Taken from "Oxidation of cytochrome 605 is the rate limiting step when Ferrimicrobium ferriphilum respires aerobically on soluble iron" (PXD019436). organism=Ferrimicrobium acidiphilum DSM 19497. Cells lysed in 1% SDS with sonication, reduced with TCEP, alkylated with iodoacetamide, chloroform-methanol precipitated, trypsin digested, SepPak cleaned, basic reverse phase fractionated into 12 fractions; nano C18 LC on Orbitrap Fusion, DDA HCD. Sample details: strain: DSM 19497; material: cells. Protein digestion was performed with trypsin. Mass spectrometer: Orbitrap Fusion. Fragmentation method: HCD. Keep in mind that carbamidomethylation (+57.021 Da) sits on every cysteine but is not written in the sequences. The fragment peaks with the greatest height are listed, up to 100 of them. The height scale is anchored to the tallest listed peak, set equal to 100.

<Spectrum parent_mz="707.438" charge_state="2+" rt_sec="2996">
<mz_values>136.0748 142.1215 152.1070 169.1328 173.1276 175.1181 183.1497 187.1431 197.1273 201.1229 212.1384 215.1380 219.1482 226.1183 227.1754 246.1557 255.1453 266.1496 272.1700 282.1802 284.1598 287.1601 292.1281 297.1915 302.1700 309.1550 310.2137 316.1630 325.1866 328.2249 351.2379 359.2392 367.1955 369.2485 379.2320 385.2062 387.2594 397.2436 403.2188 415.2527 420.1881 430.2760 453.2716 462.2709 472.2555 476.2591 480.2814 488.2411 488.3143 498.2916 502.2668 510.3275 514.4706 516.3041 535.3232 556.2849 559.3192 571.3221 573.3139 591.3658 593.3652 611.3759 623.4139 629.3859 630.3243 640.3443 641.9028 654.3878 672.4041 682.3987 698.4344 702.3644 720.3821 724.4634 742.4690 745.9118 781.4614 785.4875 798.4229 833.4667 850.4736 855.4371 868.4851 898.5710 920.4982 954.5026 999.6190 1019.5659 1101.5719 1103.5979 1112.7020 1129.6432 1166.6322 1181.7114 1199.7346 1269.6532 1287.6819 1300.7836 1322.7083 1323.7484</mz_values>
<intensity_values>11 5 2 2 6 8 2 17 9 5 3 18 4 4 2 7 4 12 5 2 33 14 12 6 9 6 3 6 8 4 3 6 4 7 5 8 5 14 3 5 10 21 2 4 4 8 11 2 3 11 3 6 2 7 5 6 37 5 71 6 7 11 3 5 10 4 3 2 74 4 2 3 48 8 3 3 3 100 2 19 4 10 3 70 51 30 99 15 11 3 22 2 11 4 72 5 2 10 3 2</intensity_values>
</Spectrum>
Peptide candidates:
#1 LTSLTLLLEALAR, 99%
Elemental formula: C64H116N16O19
Monoisotopic mass: 1412.8603 Da
Explained intensity: 58%
Bond coverage: 12 of 12
Protein: DUF262 domain-containing protein (FEAC_28740, A0A0D8FQI6)
Residues: 83-95
Protein's organism: Ferrimicrobium acidiphilum
Neutral mass: 1412.861 Da
Stretches of unproven order: none
Peak identities:
785.49  y7
999.62  y9
672.40  y6
1199.73  y11
898.57  y8
559.32  y5
284.16  b3-H2O
1112.70  y10
430.28  y4
215.14  b2
187.14  a2
397.24  b4-H2O
611.38  b6-H2O
498.29  b5-H2O
1300.78  y12
197.13  b2-H2O
302.17  b3
724.46  b7-H2O
175.12  y1
385.21  EALA internal
516.30  b5
246.16  y2
591.37  y11-H2O++
173.13  SL-CO internal
359.24  y3
387.26  a4
415.25  b4
201.12  SL internal
629.39  b6
328.22  LTL internal
403.22  TSLT internal
310.21  LTL-H2O internal
742.47  b7
654.39  y6-H2O
227.18  LL internal
698.43  p-H2O++
Another precursor seems to contribute: AGYQPLPAGVFVSLFPGFPR, 3+, precursor 707.38. Ions: y2 272.17, b3 292.13, b4 420.19, y4 476.26, y5 573.31, b6 630.32, y6 720.38, y7 833.47, b9 855.44, y8 920.50, b10 954.50, y9 1019.57, b11 1101.57, y10 1166.63